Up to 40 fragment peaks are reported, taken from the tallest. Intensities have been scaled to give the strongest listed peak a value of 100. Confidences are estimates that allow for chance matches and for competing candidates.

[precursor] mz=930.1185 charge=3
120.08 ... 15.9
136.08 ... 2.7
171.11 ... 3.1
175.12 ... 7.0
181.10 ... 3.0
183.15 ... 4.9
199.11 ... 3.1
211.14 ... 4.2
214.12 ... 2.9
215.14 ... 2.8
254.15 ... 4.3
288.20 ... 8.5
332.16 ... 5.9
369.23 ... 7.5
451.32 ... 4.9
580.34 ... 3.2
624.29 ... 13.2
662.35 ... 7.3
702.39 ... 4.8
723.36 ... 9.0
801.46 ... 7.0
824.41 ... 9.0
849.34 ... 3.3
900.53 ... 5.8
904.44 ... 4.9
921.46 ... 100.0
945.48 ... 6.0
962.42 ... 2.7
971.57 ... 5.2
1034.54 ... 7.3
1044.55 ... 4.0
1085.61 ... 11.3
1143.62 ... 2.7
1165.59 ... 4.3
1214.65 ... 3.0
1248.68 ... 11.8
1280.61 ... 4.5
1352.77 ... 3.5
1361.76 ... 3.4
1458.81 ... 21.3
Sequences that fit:
1. TTFVNVIASGQFNEDMIPTVGFNMR (0.90)
Modified residues: none | Molecular formula: C123H190N32O38S2 | Theoretical neutral mass: 2787.3360 Da | Precursor error: -0.8 ppm | Explained intensity: 62% | Bond coverage: 9 of 24 | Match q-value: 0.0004 | Source protein: Similar to ADP-ribosylation factor-like 10B (Predicted) (Arl8a, A6ICE2) | Location: 34-58 | Taxon: Rattus norvegicus | Measured neutral mass: 2787.334 Da
Peak assignments:
120.08 ... 15.9 imm F
136.08 ... 2.7 ?
171.11 ... 3.1 int(PT-CO)
175.12 ... 7.0 y1
181.10 ... 3.0 int(PT-H2O)
183.15 ... 4.9 int(IP-CO)
199.11 ... 3.1 int(PT)
211.14 ... 4.2 int(IP)
214.12 ... 2.9 int(VN)
215.14 ... 2.8 ?
254.15 ... 4.3 ?
288.20 ... 8.5 ?
332.16 ... 5.9 b3-H2O
369.23 ... 7.5 ?
451.32 ... 4.9 ?
580.34 ... 3.2 ?
624.29 ... 13.2 y5
662.35 ... 7.3 b6
702.39 ... 4.8 ?
723.36 ... 9.0 y6
801.46 ... 7.0 ?
824.41 ... 9.0 y7
849.34 ... 3.3 ?
900.53 ... 5.8 ?
904.44 ... 4.9 y8-NH3
921.46 ... 100.0 y8
945.48 ... 6.0 ?
962.42 ... 2.7 ?
971.57 ... 5.2 ?
1034.54 ... 7.3 y9
1044.55 ... 4.0 ?
1085.61 ... 11.3 ?
1143.62 ... 2.7 ?
1165.59 ... 4.3 y10
1214.65 ... 3.0 ?
1248.68 ... 11.8 ?
1280.61 ... 4.5 y11
1352.77 ... 3.5 ?
1361.76 ... 3.4 ?
1458.81 ... 21.3 ?

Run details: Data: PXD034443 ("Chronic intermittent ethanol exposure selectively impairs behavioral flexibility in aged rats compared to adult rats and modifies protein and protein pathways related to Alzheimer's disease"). Sample: Rattus norvegicus. The sample: material: hippocampus; time: young adult (8 weeks old at start); tmt mix: ethanol gavage and water gavage rats; fraction: 4. Proteins were proteolysed with trypsin. MS/MS acquired on Q Exactive HF.